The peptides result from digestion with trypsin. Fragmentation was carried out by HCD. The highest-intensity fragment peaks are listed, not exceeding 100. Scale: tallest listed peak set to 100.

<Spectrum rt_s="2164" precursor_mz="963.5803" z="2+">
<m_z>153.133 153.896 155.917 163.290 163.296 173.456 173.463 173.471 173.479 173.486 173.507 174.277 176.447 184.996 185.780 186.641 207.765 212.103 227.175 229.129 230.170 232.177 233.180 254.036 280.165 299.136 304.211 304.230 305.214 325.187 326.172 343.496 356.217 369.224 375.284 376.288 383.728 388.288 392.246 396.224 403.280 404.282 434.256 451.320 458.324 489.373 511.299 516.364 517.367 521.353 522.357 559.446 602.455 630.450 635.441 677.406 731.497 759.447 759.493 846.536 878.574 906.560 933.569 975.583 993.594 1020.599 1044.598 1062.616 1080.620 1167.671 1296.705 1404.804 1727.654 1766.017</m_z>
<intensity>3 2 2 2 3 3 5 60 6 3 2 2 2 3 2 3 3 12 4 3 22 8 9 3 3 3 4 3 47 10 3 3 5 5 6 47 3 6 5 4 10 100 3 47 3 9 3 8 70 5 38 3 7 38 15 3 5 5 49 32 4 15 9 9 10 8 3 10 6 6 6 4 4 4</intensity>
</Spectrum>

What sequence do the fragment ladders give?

The 2+ precursor ion, m/z 963.5803, has neutral mass 1925.146 Da.

y ladder, starting at 19.018 for water plus a proton, read from the C-terminus:
y1 451.320: +432.302 = K(+304.21)
y2 522.357: +71.037 = A
y3 635.441: +113.084 = L/I
y5 846.536: +211.095 = a gap consistent with N + P
y6 933.569: +87.033 = S
y7 1020.599: +87.030 = S
y8 1167.671: +147.072 = F
y9 1296.705: +129.034 = E
Delta (MH+ - last y): 629.45 = a gap, left open

b series | from N-terminus | start H+ (1.007):
b1 404.282: +403.275 = V with the terminal +304.21
b2 517.367: +113.085 = L/I
b3 630.450: +113.083 = L/I
b4 759.493: +129.043 = E
b5 906.560: +147.067 = F
b6 993.594: +87.034 = S
b7 1080.620: +87.026 = S
b? 1404.804: +324.184 = a gap, left open
Remaining mass between the last b ion and MH+ - H2O: 503.34 = a gap consistent with A + K(+304.21)

Together the steps give (+304.21)-VLLEFSS<gap 211.095>LAK(+304.21), with each open stretch written as its mass. Read L as L or I.

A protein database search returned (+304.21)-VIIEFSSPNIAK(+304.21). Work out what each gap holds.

- PN: calculated 211.096, observed 211.095
Peptide mass: 1925.145 Da (calculated).

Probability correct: 99%
Peak assignments:
- internal PN, 212.103
- internal II, 227.175
- internal SPN, 299.136
- cleaved tag, 305.214
- internal PNI, 325.187
- internal IIE, 356.217
- a1, 376.288
- internal PNIA, 396.224
- b1, 404.282
- y1, 451.320
- a2, 489.373
- b2, 517.367
- y2, 522.357
- a3, 602.455
- b3, 630.450
- y3, 635.441
- a4, 731.497
- b4, 759.493
- y5, 846.536
- a5, 878.574
- b5, 906.560
- y6, 933.569
- b6-H2O, 975.583
- b6, 993.594
- y7, 1020.599
- b7-H2O, 1062.616
- b7, 1080.620
- y8, 1167.671
- y9, 1296.705
- b10, 1404.804